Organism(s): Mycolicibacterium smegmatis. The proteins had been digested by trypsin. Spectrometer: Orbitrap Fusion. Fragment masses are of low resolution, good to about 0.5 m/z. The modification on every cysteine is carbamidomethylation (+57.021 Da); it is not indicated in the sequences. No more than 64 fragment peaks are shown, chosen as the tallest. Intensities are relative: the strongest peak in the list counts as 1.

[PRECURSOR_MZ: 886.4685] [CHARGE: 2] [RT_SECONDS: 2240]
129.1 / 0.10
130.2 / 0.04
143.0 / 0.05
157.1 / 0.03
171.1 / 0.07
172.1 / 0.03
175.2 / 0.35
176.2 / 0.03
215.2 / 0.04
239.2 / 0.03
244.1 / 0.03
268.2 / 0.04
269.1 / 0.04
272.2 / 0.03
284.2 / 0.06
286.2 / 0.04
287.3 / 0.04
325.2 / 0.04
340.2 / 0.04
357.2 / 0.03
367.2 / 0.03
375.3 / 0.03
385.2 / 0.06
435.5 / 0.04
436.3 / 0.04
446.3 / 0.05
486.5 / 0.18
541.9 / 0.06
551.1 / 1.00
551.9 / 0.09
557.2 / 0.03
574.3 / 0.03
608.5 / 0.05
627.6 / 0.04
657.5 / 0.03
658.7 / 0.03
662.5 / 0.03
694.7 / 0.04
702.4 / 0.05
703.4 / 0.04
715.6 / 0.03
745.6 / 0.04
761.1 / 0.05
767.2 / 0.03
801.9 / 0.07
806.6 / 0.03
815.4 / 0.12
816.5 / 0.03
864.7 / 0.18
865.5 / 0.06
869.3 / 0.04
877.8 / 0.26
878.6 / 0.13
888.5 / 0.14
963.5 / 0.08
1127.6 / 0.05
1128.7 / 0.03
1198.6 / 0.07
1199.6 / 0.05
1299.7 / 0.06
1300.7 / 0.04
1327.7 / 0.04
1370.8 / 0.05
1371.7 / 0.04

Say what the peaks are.
551.1: y(9)^2+, 175.2: y(1), 486.5: y(8)^2+, 815.4: y(7), 1198.6: b(11), 171.1: b(2), 284.2: b(3), 385.2: b(4), 1299.7: y(11)-17, 702.4: y(6), 1199.6: b(11) isotope, 446.3: y(4), 143.0: a(2), 286.2: y(2)-18, 1300.7: y(11)-17 isotope, 375.3: y(3), 574.3: y(5), 816.5: y(7) isotope, 367.2: b(4)-18, 157.1: y(1)-18

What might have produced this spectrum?
1. VALTATDERIQQAAER [99%]

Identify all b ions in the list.
b2, b3, b4 and b11.